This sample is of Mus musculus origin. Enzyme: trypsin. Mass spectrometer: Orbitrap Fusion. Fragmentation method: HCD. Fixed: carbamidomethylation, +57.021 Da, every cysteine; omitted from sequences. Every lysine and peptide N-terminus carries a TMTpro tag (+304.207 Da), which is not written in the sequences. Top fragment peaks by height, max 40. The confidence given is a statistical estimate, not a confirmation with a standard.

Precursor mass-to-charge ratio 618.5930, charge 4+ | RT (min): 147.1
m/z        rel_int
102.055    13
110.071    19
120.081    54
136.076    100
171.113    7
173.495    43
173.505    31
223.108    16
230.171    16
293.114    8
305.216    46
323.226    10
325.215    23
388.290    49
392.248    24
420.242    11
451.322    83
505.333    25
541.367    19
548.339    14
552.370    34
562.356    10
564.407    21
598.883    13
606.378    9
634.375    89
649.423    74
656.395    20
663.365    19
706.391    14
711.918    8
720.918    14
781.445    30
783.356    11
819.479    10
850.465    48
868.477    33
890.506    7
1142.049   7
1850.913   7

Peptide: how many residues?
Number of residues: 13.

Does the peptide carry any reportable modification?
No, there is none to report.

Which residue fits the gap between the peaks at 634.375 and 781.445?
The distance between the peaks is 147.070, which fits the residue mass of phenylalanine (F), 147.068.

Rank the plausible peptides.
SLEFSYEDDKPTK (0.99)

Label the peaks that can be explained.
102.055 [immonium E], 120.081 [immonium F], 136.076 [immonium Y], 293.114 [internal-YE], 305.216 [intact tag], 325.215 [y_3++], 392.248 [b_1], 451.322 [y_1], 505.333 [b_2], 541.367 [y_4++], 548.339 [internal-DK], 552.370 [y_2], 598.883 [y_5++], 606.378 [a_3], 634.375 [b_3], 649.423 [y_3], 656.395 [y_6++], 663.365 [internal-DDK], 711.918 [y_7-H2O++], 720.918 [y_7++], 781.445 [b_4], 850.465 [b_5-H2O], 868.477 [b_5]